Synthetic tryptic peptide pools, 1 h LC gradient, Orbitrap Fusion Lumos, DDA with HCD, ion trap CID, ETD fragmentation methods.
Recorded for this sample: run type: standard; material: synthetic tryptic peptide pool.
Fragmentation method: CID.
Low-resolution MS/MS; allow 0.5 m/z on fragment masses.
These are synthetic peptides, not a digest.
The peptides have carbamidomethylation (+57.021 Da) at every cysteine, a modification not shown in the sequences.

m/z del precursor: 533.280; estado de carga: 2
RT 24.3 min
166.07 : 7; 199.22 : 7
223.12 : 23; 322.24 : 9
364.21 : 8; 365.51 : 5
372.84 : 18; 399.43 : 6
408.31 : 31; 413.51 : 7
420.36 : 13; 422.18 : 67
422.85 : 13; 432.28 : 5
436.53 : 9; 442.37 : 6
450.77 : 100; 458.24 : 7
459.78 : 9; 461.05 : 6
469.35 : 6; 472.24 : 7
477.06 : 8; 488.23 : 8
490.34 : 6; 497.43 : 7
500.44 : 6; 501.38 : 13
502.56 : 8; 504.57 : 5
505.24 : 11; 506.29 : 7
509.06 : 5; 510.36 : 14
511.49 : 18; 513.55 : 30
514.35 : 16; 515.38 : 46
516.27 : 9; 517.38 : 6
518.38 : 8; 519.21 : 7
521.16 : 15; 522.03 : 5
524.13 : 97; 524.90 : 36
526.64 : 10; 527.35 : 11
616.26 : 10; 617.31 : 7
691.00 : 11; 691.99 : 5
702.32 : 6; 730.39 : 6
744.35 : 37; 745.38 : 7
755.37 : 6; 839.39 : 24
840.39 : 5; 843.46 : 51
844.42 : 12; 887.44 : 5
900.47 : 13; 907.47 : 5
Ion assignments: {"450.77": "b8²⁺", "524.13": "p-H2O²⁺", "422.18": "b7²⁺", "843.46": "b7", "744.35": "b6", "839.39": "y7", "223.12": "y2", "372.84": "b6²⁺", "900.47": "b8", "501.38": "b4", "420.36": "y7²⁺", "844.42": "b7 isotope", "616.26": "b5", "322.24": "y3", "364.21": "b3", "166.07": "y1", "199.22": "a2", "745.38": "b6 isotope", "702.32": "y6", "432.28": "y4-H2O", "840.39": "y7 isotope"}
Likeliest peptide: LIHHDQVGF (confidence 99%)
Elemental formula: C49H72N14O13; Explained intensity: 54%; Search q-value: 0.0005; Measured neutral mass: 1064.545 Da; Order not shown by the fragments: none